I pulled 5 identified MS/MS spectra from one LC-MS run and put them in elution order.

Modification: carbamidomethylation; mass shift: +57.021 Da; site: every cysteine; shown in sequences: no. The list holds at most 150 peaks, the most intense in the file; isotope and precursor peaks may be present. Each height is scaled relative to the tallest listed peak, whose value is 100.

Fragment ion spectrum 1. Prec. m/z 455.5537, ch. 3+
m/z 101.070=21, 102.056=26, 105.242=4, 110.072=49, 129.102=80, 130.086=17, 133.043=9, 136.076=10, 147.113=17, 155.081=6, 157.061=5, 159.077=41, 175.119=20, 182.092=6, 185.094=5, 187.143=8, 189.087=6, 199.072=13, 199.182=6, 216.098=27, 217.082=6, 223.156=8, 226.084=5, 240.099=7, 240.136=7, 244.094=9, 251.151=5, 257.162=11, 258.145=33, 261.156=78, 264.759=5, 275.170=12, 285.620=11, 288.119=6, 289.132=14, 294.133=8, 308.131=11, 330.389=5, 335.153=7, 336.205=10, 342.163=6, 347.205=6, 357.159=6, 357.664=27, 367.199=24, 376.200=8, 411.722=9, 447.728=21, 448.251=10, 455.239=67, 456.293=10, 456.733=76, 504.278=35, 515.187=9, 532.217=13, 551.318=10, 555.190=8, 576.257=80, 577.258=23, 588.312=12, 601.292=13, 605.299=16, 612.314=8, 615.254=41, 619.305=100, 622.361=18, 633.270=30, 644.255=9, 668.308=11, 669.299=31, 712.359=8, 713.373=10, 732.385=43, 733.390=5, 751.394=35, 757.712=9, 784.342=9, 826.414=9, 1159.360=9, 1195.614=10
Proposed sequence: KCNETLDTQQK
Match confidence: 0.99
Competing matches: none close
Modifications: only the fixed ones
Calculated monoisotopic mass: 1363.6402 Da
Share of listed intensity explained: 36%
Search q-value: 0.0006
Fragment annotation:
101.070	Q immonium
102.056	E immonium
129.102	y(1)-H2O
130.086	y(1)-NH3
133.043	C(cam) immonium
147.113	y(1)
257.162	y(2)-H2O
258.145	y(2)-NH3
275.170	y(2)
289.132	b(2)
308.131	b(5)-H2O(2+)
504.278	y(4)
515.187	b(4)-NH3
532.217	b(4)
601.292	y(5)-H2O
615.254	b(5)-H2O
619.305	y(5)
633.270	b(5)
732.385	y(6)
733.390	y(6) M+1

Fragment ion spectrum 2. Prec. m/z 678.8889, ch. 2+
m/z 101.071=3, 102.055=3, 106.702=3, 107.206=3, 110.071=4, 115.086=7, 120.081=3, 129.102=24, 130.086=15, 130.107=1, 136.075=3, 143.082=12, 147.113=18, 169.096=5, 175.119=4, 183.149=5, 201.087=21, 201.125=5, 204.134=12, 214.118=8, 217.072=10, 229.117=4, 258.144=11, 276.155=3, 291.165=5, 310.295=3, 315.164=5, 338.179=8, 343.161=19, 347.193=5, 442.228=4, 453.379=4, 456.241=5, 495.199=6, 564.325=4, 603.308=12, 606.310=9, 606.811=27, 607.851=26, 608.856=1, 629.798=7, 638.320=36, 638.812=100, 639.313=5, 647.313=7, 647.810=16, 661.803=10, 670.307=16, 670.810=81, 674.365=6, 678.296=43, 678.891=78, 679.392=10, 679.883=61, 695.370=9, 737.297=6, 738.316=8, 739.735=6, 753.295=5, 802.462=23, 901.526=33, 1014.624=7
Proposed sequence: AAAEIVKVEVAEK
Match confidence: 0.99
Competing matches: none close
Modifications: none
Calculated monoisotopic mass: 1355.7660 Da
Share of listed intensity explained: 35%
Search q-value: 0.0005
Source protein: Male fertility factor kl3 (kl-3, A8Y5B7)
Position in protein: 3213-3225
Fragment annotation:
102.055	E immonium
115.086	a(2)
129.102	y(1)-H2O
130.086	y(1)-NH3
130.107	y(1)-H2O M+1
143.082	b(2)
147.113	y(1)
214.118	b(3)
258.144	y(2)-H2O
276.155	y(2)
315.164	a(4)
343.161	b(4)
347.193	y(3)
456.241	b(5)
607.851	y(11)(2+)
674.365	y(6)
678.891	parent(2+)
679.392	parent(2+) M+1
802.462	y(7)
901.526	y(8)
1014.624	y(9)

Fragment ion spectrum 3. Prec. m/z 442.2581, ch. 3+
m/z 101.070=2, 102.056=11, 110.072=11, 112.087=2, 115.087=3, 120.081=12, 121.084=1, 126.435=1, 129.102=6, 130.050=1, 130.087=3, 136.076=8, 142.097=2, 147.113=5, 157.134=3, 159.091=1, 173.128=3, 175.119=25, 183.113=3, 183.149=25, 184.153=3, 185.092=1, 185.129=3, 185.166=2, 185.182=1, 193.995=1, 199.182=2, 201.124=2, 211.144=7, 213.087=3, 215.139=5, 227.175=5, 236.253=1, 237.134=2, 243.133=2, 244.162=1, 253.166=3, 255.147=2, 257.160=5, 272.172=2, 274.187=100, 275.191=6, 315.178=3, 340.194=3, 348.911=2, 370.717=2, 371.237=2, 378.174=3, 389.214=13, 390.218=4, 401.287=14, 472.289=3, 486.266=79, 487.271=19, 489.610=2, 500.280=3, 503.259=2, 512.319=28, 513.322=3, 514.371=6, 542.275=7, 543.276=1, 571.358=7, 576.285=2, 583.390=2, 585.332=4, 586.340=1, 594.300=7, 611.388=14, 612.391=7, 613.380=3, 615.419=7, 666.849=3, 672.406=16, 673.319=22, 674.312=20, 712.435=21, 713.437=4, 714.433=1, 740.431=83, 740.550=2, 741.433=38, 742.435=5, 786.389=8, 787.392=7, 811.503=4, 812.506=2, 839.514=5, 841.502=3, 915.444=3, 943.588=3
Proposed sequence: LRLEVEVPDVR
Match confidence: 0.99
Competing matches: none close
Modifications: none
Calculated monoisotopic mass: 1323.7510 Da
Share of listed intensity explained: 62%
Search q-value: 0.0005
Fragment annotation:
102.056	E immonium
112.087	R-NH3 immonium
175.119	y(1)
185.092	int. PD-CO
213.087	int. PD
215.139	int. LE-CO
243.133	int. LE
253.166	b(2)-NH3
257.160	y(2)-NH3
274.187	y(2)
275.191	y(2) M+1
370.717	b(6)(2+)
389.214	y(3)
390.218	y(3) M+1
486.266	y(4)
487.271	y(4) M+1
512.319	b(4)
513.322	b(4) M+1
583.390	a(5)
585.332	y(5)
586.340	y(5) M+1
611.388	b(5)
612.391	b(5) M+1
712.435	a(6)
713.437	a(6) M+1
740.431	b(6)
741.433	b(6) M+1
742.435	b(6) M+2

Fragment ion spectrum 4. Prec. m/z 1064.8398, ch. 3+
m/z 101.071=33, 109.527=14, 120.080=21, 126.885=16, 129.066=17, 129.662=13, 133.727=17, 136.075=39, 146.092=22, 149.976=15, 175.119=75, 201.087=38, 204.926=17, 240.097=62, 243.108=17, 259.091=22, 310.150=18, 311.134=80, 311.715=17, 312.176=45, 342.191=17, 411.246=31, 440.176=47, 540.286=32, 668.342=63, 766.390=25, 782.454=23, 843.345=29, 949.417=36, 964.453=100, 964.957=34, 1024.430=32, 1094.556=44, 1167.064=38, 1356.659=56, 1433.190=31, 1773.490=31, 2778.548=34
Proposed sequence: QQAEEFQYQLSQNEIFDGQQLQEVHR
Match confidence: 0.90
Competing matches: none close
Modifications: none
Calculated monoisotopic mass: 3191.4908 Da
Share of listed intensity explained: 73%
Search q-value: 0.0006
Source protein: AT22944p (tous, Q8IHA3)
Position in protein: 712-737
Fragment annotation:
101.071	a(1)
120.080	F immonium
136.075	Y immonium
175.119	y(1)
201.087	int. AE
240.097	b(2)-NH3
243.108	int. QN
259.091	int. EE
310.150	b(3)-H2O
311.134	b(3)-NH3
312.176	y(2)
411.246	y(3)
440.176	b(4)-NH3
540.286	y(4)
668.342	y(5)
843.345	b(7)-H2O
964.453	y(16)(2+)
964.957	y(16)(2+) M+1
1024.430	b(8)
1094.556	y(9)
1356.659	y(11)
1433.190	y(23)(2+)

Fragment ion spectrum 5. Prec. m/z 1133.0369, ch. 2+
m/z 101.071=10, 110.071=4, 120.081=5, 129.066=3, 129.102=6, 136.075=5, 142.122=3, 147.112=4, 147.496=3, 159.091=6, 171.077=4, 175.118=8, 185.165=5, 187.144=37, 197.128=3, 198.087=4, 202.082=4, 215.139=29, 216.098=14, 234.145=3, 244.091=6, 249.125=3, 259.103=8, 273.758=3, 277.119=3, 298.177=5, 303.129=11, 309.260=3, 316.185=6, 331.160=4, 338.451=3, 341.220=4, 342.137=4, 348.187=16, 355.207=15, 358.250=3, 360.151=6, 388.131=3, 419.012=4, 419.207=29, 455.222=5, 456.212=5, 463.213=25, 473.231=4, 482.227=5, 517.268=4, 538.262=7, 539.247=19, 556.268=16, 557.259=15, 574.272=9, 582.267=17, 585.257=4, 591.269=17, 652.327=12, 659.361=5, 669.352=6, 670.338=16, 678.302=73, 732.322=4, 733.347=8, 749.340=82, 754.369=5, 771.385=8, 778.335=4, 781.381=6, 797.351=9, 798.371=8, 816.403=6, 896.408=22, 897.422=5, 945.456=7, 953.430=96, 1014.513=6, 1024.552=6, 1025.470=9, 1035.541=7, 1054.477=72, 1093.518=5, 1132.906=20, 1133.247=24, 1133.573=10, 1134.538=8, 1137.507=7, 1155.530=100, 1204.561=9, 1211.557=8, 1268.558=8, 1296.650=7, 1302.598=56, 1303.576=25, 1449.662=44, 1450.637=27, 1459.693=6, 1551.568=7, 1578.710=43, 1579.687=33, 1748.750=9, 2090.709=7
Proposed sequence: TLTNSGIEFFTTGFASQDNSK
Match confidence: 0.99
Competing matches: none close
Modifications: none
Calculated monoisotopic mass: 2264.0597 Da
Share of listed intensity explained: 65%
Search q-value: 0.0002
Source protein: GH26960p (Porin2, Q9VKP2)
Position in protein: 34-54
Fragment annotation:
101.071	Q immonium
120.081	F immonium
129.102	y(1)-H2O
147.112	y(1)
187.144	a(2)
197.128	b(2)-H2O
198.087	int. TN-H2O
202.082	int. NS
215.139	b(2)
216.098	int. TN
234.145	y(2)
244.091	int. QD
249.125	int. FT
259.103	int. NSG
277.119	int. EF
298.177	b(3)-H2O
303.129	int. TNS
316.185	b(3)
331.160	y(3)-NH3
348.187	y(3)
360.151	int. TNSG
463.213	y(4)
517.268	b(5)
556.268	b(6)-H2O
557.259	b(6)-NH3
574.272	b(6)
591.269	y(5)
669.352	b(7)-H2O
670.338	b(7)-NH3
678.302	y(6)
732.322	y(7)-NH3
749.340	y(7)
816.403	b(8)
896.408	y(8)
945.456	b(9)-H2O
953.430	y(9)
1054.477	y(10)
1093.518	b(10)-NH3
1137.507	y(11)-H2O
1155.530	y(11)
1302.598	y(12)
1449.662	y(13)
1578.710	y(14)

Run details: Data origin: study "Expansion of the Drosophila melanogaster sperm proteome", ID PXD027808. Species: Drosophila melanogaster. Proteomic analysis of sperm isolated from seminal vesicles of Drosophila melanogaster males to expand the sperm proteome. Sperm came from 7-day-old virgin and mated males, about 300 males pooled per replicate, with two biological replicates per condition planned. Sample conditions: strain: w1118; material: sperm from seminal vesicles; time: 7 days old; medium: cornmeal medium. Protease for the digest: trypsin. Data acquired on Q Exactive.